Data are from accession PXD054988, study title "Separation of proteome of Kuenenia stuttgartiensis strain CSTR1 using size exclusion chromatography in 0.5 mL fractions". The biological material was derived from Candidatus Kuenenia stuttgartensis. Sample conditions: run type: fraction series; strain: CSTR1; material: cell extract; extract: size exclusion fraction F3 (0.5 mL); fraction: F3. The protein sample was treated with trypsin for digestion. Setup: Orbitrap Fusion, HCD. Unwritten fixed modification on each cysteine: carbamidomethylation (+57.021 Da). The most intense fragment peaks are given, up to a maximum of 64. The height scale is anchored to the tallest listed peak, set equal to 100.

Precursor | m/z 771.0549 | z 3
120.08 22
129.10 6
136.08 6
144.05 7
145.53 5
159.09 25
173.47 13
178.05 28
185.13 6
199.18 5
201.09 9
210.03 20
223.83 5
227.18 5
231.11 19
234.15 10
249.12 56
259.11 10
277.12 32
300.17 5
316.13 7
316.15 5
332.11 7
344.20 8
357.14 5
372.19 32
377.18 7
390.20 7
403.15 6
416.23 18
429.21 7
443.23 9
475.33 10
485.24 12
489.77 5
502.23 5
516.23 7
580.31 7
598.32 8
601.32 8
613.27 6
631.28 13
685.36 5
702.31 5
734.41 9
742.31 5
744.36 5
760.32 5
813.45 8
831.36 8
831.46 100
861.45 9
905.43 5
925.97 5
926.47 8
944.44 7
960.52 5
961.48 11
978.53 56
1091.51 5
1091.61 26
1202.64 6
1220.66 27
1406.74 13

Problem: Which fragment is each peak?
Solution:
234.15,y2
475.33,y4
734.41,y7
831.46,y8
416.23,y8(2+)
978.53,y9
489.77,y9(2+)
1091.61,y10
1220.66,y11
1406.74,y12
861.45,y15(2+)
925.97,y16(2+)
961.48,y17(2+)
277.12,b2
390.20,b3
905.43,b8
1091.51,b9
129.10,y1-18
813.45,y8-18
960.52,y9-18
1202.64,y11-18
259.11,b2-18
372.19,b3-18
443.23,b4-18
249.12,a2
185.13,internal LA
201.09,internal AE
300.17,internal LW
316.13,internal WE
316.15,internal SDL
332.11,internal ESD
357.14,internal PGSD
403.15,internal AESD
429.21,internal LWE
485.24,internal PGSDK
502.23,internal SDLW
598.32,internal PGSDKI
120.08,imm F
159.09,imm W
926.47,y16(2+) isotope

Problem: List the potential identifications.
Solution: EFLAESDLWEIFPGSDKISK - 99%

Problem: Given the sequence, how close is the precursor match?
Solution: The theoretical m/z is 771.0546, which gives an error of +0.4 ppm.

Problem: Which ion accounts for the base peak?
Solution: The peak at m/z 831.46 is the ion y8, which here means the last 8 residues (PGSDKISK), charge 1+.

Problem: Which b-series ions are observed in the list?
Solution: b2, b3, b8 and b9.